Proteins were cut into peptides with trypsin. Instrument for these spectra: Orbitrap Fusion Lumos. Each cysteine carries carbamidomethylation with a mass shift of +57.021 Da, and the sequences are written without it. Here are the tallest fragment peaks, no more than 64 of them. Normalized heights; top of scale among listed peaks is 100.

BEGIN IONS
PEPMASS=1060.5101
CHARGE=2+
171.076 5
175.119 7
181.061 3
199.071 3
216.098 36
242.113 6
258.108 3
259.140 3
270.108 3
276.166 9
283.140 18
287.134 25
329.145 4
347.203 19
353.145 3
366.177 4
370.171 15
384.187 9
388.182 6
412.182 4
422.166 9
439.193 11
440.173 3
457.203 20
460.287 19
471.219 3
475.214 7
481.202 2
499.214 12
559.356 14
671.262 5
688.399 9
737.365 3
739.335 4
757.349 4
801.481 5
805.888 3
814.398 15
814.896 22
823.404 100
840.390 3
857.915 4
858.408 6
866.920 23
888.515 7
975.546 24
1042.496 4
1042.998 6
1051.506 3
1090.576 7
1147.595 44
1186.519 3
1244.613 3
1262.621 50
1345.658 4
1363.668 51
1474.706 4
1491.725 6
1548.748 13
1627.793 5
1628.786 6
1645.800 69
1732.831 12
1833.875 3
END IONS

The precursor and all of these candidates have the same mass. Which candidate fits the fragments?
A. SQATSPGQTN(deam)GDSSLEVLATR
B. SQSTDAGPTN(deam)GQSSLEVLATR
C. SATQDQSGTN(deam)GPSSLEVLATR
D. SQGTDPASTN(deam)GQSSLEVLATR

Selected: A, SQATSPGQTN(deam)GDSSLEVLATR.

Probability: 99%
Identified fragments: 175.119 (y1); 199.071 (b2-17); 216.098 (b2); 242.113 (int. SPG); 259.140 (a3); 270.108 (b3-17); 276.166 (y2); 283.140 (int. PGQ); 287.134 (b3); 347.203 (y3); 370.171 (b4-18); 384.187 (int. PGQT); 388.182 (b4); 457.203 (b5-18); 460.287 (y4); 475.214 (b5); 499.214 (int. PGQTN(deam)); 559.356 (y5); 688.399 (y6); 737.365 (y14-18^2); 739.335 (b8-18); 757.349 (b8); 801.481 (y7); 814.398 (y16-18^2); 814.896 (y16-17^2); 823.404 (y16^2); 840.390 (b9-18); 857.915 (y17-18^2); 866.920 (y17^2); 888.515 (y8); 975.546 (y9); 1051.506 (prec-18^2); 1090.576 (y10); 1147.595 (y11); 1244.613 (y12-18); 1262.621 (y12); 1345.658 (y13-18); 1363.668 (y13); 1474.706 (y14-17); 1491.725 (y14); 1548.748 (y15); 1627.793 (y16-18); 1628.786 (y16-17); 1645.800 (y16); 1732.831 (y17); 1833.875 (y18)